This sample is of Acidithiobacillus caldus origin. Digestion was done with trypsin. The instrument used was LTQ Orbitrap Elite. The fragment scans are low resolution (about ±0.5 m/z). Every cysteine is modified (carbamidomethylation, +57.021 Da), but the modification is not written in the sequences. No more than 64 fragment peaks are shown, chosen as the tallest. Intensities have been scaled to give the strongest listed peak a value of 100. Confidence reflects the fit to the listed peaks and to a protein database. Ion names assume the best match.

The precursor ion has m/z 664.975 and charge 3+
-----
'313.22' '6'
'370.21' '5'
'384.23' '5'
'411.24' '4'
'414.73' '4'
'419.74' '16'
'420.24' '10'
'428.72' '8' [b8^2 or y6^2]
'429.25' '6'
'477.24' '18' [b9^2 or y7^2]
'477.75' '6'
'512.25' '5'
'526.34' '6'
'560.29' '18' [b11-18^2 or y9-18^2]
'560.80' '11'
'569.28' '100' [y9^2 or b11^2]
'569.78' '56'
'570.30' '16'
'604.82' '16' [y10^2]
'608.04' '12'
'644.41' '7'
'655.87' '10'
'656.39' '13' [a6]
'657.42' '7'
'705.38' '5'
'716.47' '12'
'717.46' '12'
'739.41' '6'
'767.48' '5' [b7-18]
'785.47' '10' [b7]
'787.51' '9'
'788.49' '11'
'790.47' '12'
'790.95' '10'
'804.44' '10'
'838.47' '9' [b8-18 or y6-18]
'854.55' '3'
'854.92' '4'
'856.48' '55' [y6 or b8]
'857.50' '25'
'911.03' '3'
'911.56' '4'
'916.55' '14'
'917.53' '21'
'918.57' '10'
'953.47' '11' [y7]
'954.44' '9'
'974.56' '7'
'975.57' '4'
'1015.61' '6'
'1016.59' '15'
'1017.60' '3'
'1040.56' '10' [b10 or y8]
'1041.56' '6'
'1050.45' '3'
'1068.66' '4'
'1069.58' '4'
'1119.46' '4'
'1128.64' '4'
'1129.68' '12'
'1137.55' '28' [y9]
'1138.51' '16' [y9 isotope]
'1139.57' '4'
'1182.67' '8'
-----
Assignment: GHYLNVTAPSPEEMYER [0.90]
Modified residues: none; Share of listed intensity explained: 41%; Bonds covered: 3 of 16; Taxon: Acidithiobacillus caldus; Residues the ladder does not order: G1-T7, P9-S10, P11-R17